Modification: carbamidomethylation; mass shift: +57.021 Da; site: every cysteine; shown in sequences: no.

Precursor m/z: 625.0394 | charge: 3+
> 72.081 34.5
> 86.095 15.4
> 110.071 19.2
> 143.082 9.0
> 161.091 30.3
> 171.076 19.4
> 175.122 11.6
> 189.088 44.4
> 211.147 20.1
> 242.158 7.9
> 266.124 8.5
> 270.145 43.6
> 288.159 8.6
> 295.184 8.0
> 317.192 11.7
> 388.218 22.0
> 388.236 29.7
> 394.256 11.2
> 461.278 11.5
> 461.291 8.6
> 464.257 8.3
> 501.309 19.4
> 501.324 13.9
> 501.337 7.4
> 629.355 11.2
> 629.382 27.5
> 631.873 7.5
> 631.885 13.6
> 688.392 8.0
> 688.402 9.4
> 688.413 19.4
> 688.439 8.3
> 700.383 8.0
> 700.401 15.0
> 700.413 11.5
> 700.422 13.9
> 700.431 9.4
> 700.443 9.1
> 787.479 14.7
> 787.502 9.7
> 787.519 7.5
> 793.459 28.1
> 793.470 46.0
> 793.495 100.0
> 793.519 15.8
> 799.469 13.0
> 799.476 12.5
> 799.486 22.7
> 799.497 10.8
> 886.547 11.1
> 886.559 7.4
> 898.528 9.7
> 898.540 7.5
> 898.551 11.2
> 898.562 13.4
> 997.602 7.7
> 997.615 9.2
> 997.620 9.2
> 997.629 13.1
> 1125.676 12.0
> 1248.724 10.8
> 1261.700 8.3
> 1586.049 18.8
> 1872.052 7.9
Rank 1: TSVPLIHQVVVAQLAAAR
How sure: 99%
Modified residues: none | Share of listed intensity explained: 49% | Backbone bonds with an ion: 15 of 17 | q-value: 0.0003 | Protein match: Large ribosomal subunit protein uL4 (rplD, A0ABM9GSW8) | Precursor neutral mass: 1872.096 Da
Peaks accounted for:
793.47 y15^2
189.09 b2
270.15 b3-H2O
72.08 imm V
161.09 a2
388.24 y4
629.38 y6
211.15 internal PL
171.08 b2-H2O
688.41 y13^2
501.31 y5
110.07 imm H
86.10 imm L/I
799.48 y8
1125.68 y11
317.19 y3
175.12 y1
700.41 y7
898.55 y9
886.55 y17^2
997.62 y10
143.08 internal AA
288.16 b3
461.29 internal PLIH
266.12 internal HQ
631.87 y12^2

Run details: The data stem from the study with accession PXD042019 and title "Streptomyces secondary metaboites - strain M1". The specimen is from Streptomyces globisporus. Sample conditions: strain: M1 (rhizosphere isolate); material: mycelium (intracellular proteins); time: 3 days; extract: tryptic/Lys-C peptides of TCA-precipitated protein. Proteolytic enzyme: trypsin. Instrument = TripleTOF 5600.